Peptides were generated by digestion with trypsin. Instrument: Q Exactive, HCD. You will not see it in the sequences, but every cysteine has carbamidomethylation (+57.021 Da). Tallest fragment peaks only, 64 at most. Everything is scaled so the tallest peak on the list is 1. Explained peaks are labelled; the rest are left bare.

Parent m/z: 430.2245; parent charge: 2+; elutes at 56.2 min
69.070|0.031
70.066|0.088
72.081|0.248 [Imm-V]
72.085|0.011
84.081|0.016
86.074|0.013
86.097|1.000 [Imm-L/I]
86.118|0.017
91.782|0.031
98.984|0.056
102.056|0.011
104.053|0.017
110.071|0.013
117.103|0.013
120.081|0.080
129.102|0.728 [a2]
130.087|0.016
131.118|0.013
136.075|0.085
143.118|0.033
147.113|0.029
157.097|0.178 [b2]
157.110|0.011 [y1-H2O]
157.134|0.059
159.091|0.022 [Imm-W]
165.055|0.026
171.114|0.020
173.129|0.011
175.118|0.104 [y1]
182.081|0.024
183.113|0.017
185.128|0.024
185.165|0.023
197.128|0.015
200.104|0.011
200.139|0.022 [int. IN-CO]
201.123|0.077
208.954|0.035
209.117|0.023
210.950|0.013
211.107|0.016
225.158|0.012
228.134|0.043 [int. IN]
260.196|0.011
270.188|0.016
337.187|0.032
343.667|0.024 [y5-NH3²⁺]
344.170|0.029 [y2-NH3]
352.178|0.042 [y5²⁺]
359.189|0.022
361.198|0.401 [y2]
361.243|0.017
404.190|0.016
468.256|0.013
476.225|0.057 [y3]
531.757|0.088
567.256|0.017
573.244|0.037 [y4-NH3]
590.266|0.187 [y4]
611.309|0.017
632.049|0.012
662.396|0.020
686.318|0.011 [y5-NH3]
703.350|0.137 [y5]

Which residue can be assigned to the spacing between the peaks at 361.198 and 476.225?
Measured gap 115.027 versus residue mass 115.027: a match to aspartate (D).

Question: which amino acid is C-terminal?
R, arginine.

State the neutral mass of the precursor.
It is 858.434 Da, since (m/z − 1.00728) × 2 gives that value.

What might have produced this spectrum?
GVINDWR, 99%

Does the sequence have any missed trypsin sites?
No missed cleavages.

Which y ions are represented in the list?
y1, y2, y3, y4 and y5.

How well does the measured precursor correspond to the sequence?
m/z (calc) = 430.2247; error = -0.4 ppm.